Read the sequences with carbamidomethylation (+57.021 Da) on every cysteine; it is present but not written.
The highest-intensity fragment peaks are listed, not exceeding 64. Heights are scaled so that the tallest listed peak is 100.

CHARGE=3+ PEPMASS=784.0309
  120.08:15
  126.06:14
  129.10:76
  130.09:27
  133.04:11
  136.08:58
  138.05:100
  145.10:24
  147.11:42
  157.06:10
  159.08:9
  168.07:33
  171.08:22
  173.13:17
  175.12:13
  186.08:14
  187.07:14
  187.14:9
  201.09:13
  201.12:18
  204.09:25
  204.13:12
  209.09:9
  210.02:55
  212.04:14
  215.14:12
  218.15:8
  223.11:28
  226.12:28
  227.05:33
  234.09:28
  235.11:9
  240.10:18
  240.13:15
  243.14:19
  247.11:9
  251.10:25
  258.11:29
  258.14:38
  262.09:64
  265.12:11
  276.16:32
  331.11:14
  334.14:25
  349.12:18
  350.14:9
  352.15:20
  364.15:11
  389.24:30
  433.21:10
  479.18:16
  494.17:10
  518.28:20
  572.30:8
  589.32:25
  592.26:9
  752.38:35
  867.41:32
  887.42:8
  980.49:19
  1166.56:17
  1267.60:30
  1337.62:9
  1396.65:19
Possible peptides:
  TCSYTVNKETGELDYAEIEK (99%)
Molecular formula: C100H156N24O39S; Theoretical neutral mass: 2349.0682 Da; Bonds covered: 13 of 19; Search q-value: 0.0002; From protein: Serine hydroxymethyltransferase (glyA, Q73JA7); Residues: 203-222; Neutral mass: 2349.071 Da; Order not fixed by the main ion series: T1-C2, Y4-K8, G11-E12
Explained peaks:
- y1-H2O, 129.10
- y1-NH3, 130.09
- immonium C(cam), 133.04
- immonium Y, 136.08
- y1, 147.11
- a2, 234.09
- y2-H2O, 258.14
- b2, 262.09
- y2, 276.16
- b3-H2O, 331.11
- SYT-H2O internal, 334.14
- b3, 349.12
- DYA internal, 350.14
- SYT internal, 352.15
- YAE internal, 364.15
- y3, 389.24
- DYAE internal, 479.18
- b4-H2O, 494.17
- y4, 518.28
- y5, 589.32
- y6, 752.38
- y7, 867.41
- y8, 980.49
- y10, 1166.56
- y11, 1267.60
- y12, 1396.65

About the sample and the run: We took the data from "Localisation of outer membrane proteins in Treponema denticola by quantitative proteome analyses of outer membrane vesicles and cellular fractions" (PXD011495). Biological source: Treponema denticola ATCC 35405. Sample details: strain: ATCC 35405. The peptides result from digestion with trypsin. Source instrument: Q Exactive.